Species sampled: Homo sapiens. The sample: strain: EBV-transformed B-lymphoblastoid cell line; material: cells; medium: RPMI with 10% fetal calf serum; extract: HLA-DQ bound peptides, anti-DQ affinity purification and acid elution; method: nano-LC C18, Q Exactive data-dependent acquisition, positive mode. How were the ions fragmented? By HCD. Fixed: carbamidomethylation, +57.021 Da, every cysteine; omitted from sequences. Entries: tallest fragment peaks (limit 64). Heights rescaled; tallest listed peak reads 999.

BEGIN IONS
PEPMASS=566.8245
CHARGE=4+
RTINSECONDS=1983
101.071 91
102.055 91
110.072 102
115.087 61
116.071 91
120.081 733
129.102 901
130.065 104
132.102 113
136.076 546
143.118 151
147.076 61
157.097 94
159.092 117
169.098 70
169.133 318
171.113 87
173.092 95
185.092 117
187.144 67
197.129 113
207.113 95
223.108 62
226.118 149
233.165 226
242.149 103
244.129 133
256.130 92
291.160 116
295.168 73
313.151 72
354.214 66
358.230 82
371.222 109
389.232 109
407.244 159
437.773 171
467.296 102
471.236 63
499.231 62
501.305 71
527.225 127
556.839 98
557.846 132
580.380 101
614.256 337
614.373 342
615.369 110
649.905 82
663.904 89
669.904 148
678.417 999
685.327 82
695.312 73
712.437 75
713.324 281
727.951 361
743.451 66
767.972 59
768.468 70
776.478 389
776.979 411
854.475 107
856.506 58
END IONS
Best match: SPAGWDVPVGALIQRGFIRPK
ID confidence: confident
Next best: nothing close
Modifications: none
Molecular formula: C105H166N30O26
Theoretical neutral mass: 2263.2590 Da
Intensity explained: 58%
Bond coverage: 11 of 20
Protein's organism: Homo sapiens
Assigned peaks:
501.31	y(8)++
557.85	y(9)++
649.91	y(11)++
678.42	y(12)++
727.95	y(13)++
776.48	y(14)++
185.09	b(2)
256.13	b(3)
313.15	b(4)
499.23	b(5)
614.26	b(6)
713.32	b(7)
129.10	y(1)-H2O
856.51	y(7)-NH3
669.90	y(12)-NH3++
767.97	y(14)-NH3++
695.31	b(7)-H2O
157.10	a(2)
471.24	a(5)
685.33	a(7)
226.12	int(PAG)
242.15	int(GAL)
527.23	int(PAGWD)
101.07	immonium Q
120.08	immonium F
159.09	immonium W
768.47	y(14)-NH3++ iso1
776.98	y(14)++ iso1